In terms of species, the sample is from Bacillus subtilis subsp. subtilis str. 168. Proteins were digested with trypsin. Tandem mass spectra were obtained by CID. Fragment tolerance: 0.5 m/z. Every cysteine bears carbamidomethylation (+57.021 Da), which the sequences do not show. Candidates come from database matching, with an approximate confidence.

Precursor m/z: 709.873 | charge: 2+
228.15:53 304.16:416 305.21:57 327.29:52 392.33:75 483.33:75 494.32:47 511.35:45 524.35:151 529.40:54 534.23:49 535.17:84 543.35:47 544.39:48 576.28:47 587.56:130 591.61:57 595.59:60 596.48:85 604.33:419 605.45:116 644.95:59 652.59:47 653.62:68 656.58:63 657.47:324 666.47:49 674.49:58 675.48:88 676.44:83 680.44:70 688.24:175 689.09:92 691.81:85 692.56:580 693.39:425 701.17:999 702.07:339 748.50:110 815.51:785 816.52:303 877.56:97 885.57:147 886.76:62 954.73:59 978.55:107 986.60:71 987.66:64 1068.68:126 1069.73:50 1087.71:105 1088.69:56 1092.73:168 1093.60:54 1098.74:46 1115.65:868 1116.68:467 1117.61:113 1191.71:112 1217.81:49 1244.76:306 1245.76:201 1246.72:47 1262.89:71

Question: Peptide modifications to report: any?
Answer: No modification to report.

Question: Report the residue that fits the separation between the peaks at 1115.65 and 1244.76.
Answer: The spacing of 129.11 matches glutamate (E), whose residue mass is 129.04.

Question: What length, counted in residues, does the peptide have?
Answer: Its length is 12 residues.

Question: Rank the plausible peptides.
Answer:
#1 GYLNRPALTEER	secure, 99%

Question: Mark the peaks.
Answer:
304.16  y2
534.23  y4
543.35  y9++
604.33  b5
605.45  b5 iso1
701.17  precursor-H2O++
815.51  y7
816.52  y7 iso1
885.57  b8
886.76  b8 iso1
986.60  b9
1068.68  y9-NH3
1069.73  y9-NH3 iso1
1098.74  b10-NH3
1115.65  b10
1116.68  b10 iso1
1244.76  b11
1245.76  b11 iso1

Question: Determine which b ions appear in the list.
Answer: b5, b8, b9, b10 and b11.

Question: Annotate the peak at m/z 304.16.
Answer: What appears at m/z 304.16 is y2, namely the last 2 residues (ER), charge 1+.